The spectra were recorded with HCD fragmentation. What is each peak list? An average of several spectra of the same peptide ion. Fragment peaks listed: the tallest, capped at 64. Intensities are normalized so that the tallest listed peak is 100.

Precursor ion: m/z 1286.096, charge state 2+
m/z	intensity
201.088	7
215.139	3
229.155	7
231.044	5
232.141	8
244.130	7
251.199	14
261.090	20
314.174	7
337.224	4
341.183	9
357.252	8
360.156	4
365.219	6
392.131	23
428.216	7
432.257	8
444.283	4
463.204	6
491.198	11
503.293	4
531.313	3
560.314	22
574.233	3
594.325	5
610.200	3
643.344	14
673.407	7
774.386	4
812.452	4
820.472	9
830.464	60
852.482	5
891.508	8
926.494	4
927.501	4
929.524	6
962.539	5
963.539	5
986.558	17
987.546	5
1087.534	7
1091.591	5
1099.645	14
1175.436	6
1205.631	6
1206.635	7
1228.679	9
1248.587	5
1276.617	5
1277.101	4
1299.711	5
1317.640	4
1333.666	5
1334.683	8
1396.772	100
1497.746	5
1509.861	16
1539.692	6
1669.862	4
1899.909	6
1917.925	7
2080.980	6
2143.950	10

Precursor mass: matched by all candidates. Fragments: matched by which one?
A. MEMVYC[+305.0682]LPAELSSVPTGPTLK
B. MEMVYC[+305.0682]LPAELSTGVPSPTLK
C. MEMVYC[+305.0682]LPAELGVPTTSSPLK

Choose C, MEMVYC[+305.0682]LPAELGVPTTSSPLK. Matched b and y ions per candidate: 12 for A, 12 for B and 17 for C.

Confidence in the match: 99%
Ion assignments: y3 357.252, y4 444.283, y5 531.313, y8 830.464, y9 929.524, y10 986.558, y11 1099.645, y12 1228.679, y13 1299.711, y14 1396.772, y15 1509.861, y16 1917.925, y17 2080.980, b2 261.090, b3 392.131, b4 491.198, b7 1175.436, y8-H2O 812.452, y16-H2O 1899.909, a4 463.204, precursor-H2O^2+ 1277.101, int(AE) 201.088, int(AEL) 314.174, int(EMV) 360.156, y10 isotope 987.546